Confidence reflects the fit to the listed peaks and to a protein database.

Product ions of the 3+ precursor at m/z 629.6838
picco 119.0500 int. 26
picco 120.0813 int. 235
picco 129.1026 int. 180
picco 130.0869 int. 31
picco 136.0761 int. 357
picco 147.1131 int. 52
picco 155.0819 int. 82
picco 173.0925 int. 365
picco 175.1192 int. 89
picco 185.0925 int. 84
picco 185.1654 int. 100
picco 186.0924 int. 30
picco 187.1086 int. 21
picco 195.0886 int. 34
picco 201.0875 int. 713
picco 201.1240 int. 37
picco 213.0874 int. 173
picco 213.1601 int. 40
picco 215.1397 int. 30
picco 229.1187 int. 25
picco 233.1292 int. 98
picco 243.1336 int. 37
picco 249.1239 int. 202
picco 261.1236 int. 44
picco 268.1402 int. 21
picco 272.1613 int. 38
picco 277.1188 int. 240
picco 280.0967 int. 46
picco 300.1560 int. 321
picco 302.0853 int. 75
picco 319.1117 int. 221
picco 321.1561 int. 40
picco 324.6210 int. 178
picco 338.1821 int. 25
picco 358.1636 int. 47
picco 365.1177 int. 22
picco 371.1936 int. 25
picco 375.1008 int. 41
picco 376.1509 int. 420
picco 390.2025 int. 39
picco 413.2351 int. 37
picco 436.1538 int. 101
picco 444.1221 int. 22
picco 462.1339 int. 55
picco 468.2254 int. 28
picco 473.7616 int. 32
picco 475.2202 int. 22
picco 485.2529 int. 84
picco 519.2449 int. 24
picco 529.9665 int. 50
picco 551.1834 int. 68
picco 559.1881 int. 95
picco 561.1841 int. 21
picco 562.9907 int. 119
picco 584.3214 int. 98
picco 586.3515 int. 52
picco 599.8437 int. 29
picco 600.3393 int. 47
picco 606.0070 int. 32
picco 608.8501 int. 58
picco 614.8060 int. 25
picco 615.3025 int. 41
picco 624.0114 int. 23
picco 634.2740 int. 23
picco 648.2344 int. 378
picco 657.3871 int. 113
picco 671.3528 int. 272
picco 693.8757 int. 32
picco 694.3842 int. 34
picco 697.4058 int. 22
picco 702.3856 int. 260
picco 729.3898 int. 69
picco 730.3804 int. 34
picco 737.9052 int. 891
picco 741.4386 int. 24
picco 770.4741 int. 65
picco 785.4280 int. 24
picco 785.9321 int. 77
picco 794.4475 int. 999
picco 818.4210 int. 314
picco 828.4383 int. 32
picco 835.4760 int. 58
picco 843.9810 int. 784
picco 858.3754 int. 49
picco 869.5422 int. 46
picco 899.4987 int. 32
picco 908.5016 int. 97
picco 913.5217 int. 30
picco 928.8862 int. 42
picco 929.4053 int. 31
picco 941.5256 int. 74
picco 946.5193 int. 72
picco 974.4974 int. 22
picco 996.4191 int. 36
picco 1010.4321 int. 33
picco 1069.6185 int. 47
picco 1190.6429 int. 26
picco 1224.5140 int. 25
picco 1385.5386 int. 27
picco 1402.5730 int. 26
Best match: AEVIAGRMLKFSVFYR (confident)
Mods: none; Calculated mass: 1886.0237 Da; Share of listed intensity explained: 63%; Neutral mass: 1886.030 Da; Residues the ladder does not order: G6-R7
Marked peaks: imm. F (120.0813); imm. Y (136.0761); a2 (173.0925); y1 (175.1192); VI-CO internal (185.1654); SV internal (187.1086); b2 (201.0875); EV-CO internal (201.1240); VI internal (213.1601); EV internal (229.1187); a3 (272.1613); b3 (300.1560); y2-NH3 (321.1561); y2 (338.1821); y3-NH3 (468.2254); y7^2 (473.7616); y3 (485.2529); y13^3 (529.9665); y14^3 (562.9907); y4 (584.3214); b11-H2O^2 (599.8437); b11-NH3^2 (600.3393); y15^3 (606.0070); b11^2 (608.8501); p-NH3^3 (624.0114); y5 (671.3528); y11-NH3^2 (693.8757); b7 (697.4058); y11^2 (702.3856); y12-NH3^2 (729.3898); y12^2 (737.9052); y13-NH3^2 (785.9321); y13^2 (794.4475); y6 (818.4210); b8 (828.4383); y14^2 (843.9810); y15-H2O^2 (899.4987); y15^2 (908.5016); b9 (941.5256); y7 (946.5193); b10 (1069.6185); y9 (1190.6429)

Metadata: Biological source: Homo sapiens. Enzyme used for proteolysis: trypsin. Precursors were fragmented using HCD.